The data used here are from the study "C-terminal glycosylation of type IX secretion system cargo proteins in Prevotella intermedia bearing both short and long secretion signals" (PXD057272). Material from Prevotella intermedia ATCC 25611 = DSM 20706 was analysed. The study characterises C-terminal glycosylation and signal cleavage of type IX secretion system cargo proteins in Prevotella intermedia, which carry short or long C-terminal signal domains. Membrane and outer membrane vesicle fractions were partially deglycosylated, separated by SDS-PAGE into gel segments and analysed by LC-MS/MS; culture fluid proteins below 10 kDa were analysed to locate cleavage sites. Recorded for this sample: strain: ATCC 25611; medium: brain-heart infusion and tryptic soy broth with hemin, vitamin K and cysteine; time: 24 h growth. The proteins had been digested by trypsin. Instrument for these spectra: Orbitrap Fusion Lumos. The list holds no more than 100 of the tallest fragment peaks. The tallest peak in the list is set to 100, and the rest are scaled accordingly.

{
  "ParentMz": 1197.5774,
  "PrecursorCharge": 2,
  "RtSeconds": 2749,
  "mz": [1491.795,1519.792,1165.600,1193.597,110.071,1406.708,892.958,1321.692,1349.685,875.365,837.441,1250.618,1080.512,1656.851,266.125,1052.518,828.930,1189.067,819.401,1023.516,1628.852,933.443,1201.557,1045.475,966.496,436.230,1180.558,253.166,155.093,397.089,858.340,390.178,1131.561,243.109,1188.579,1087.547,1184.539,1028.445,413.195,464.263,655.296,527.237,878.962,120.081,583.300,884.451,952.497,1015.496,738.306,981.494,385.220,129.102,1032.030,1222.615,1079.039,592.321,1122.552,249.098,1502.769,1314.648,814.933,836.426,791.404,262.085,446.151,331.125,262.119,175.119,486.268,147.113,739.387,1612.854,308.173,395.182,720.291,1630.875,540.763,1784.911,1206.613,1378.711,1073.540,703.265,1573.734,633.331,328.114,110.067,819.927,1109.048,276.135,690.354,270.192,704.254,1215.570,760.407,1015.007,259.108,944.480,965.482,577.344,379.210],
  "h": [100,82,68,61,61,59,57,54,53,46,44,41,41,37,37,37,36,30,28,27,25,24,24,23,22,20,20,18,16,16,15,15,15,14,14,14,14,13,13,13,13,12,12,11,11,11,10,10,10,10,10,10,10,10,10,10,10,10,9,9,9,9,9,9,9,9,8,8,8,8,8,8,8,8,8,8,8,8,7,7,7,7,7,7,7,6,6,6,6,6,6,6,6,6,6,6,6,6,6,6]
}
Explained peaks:
ion	m/z
y6	738.306
y7 +H	875.365
y9 +GI	1045.475
y11 +GV	1201.557
y12 +I	1314.648
b2 +LR	270.192
b3 +D	385.220
b4 +T	486.268
b5 +F	633.331
b6 +G	690.354
b7 +E	819.401
b8 +N	933.443
b9 +F	1080.512
b10 +I	1193.597
b11 +G	1250.618
b12 +V	1349.685
b13 +G	1406.708
b14 +I	1519.792
b14(2+)	760.407
b15 +H	1656.851
b15(2+)	828.930
b16 +Q	1784.911
b16(2+)	892.958
b17(2+) +F	966.496
b18(2+) +N	1023.516
b19(2+) +Q	1087.547
y3-18	331.125
y4-17	446.151
y6-18	720.291
y7-17	858.340
y9-17	1028.445
y11-17	1184.539
b2-17	253.166
b14-17	1502.769
b15-18(2+)	819.927
b16-17(2+)	884.451
b18-17(2+)	1015.007
b19-17(2+)	1079.039
b20-17(2+)	1122.552
a7	791.404
a9	1052.518
a10	1165.600
a12	1321.692
a13	1378.711
a14	1491.795
a15	1628.852
prec-18(2+)	1188.579
prec-17(2+)	1189.067
NQ internal	243.109
NF internal	262.119
HQ internal	266.125
QF internal	276.135
GIH internal	308.173
IHQ internal	379.210
QFN internal	390.178
HQF internal	413.195
GIHQ internal	436.230
HQFN internal	527.237
imm H	110.071
imm F	120.081
Best hit: LRDTFGENFIGVGIHQFNQSD (almost certain)
Calculated mass: 2393.1400 Da; Mass error: +0.1 ppm; Share of listed intensity explained: 78%; Cleavages seen: 18 of 20; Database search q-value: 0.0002; Cleavage: one end was not made by the enzyme; Order not fixed by the main ion series: L1-R2, S20-D21